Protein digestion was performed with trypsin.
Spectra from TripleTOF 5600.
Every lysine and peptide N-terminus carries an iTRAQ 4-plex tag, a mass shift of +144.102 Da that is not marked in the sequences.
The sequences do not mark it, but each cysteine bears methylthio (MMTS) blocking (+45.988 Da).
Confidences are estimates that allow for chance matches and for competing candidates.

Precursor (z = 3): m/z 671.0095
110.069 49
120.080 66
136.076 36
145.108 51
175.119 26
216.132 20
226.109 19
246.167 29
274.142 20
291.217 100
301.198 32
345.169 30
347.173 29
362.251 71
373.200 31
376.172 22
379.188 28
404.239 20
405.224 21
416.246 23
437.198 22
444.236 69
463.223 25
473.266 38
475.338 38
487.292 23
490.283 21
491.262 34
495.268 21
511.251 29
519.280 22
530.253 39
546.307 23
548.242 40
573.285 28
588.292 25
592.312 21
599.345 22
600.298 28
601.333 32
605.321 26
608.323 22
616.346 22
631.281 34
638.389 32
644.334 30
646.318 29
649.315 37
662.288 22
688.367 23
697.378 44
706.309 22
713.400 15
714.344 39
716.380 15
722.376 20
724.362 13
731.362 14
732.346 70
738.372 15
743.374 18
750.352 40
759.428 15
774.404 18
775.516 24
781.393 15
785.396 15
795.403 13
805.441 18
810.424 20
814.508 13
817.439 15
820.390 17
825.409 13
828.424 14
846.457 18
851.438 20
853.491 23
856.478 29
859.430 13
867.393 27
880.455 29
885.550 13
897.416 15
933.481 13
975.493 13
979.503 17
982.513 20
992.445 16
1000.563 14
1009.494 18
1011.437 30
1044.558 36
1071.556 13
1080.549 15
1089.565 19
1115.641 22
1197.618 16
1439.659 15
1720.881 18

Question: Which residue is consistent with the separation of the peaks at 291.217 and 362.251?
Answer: Gap: 71.034 | Match: alanine (A) | Residue mass: 71.037

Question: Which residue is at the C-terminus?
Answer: It is lysine (K).

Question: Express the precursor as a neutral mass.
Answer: Subtract 1.00728 from the m/z and multiply the result by 3: 2010.007 Da.

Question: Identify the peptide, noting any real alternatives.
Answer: SDGSGTTFNFTNYLAK - 0.99

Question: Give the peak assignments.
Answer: Imm-F at 120.080 | Imm-Y at 136.076 | whole tag at 145.108 | y1 at 291.217 | b2 at 347.173 | y2 at 362.251 | y3 at 475.338 | b5 at 548.242 | b6-H2O at 631.281 | y4 at 638.389 | b7 at 750.352 | y13-H2O^2 at 795.403 | y6 at 853.491 | b8 at 897.416 | y7 at 1000.563 | b9 at 1011.437